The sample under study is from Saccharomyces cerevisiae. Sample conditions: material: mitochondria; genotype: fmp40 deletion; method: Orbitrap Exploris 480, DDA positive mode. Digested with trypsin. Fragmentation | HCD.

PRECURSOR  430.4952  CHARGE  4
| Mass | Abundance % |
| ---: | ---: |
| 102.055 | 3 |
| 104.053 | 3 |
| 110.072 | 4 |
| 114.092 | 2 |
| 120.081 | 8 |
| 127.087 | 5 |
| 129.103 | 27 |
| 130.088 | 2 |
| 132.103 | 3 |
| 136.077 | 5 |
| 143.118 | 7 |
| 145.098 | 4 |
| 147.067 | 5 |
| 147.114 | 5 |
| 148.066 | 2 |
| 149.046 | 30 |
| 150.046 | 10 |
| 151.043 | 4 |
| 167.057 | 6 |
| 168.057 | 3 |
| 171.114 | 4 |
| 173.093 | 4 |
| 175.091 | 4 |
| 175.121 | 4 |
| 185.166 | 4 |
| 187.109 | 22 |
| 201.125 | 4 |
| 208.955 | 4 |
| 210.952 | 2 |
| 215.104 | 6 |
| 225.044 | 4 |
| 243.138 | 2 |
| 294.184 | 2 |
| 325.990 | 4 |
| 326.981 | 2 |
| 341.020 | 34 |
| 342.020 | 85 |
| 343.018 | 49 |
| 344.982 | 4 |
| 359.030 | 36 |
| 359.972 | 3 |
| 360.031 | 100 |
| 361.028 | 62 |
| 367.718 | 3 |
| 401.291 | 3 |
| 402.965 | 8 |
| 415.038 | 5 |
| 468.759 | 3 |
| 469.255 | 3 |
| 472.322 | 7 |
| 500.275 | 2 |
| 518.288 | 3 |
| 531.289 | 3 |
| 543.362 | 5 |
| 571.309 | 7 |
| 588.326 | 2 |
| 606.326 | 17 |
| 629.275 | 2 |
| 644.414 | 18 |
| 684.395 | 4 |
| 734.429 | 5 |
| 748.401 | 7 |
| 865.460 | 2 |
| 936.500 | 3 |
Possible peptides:
- KELEALVAMKPSQFK 0.90
Precursor error: +4.7 ppm; Share of listed intensity explained: 14%; Bond coverage: 9 of 14; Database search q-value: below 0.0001; Protein match: NADH-cytochrome b5 reductase 1 (CBR1, P38626); Species: Saccharomyces cerevisiae
Assigned peaks: 147.11 y1; 294.18 y2; 606.33 y5; 734.43 y6; 367.72 y6 2+; 865.46 y7; 936.50 y8; 468.76 y8 2+; 518.29 y9 2+; 500.28 b4; 571.31 b5; 684.40 b6; 129.10 y1-H2O; 130.09 y1-NH3; 102.06 immonium E; 104.05 immonium M; 120.08 immonium F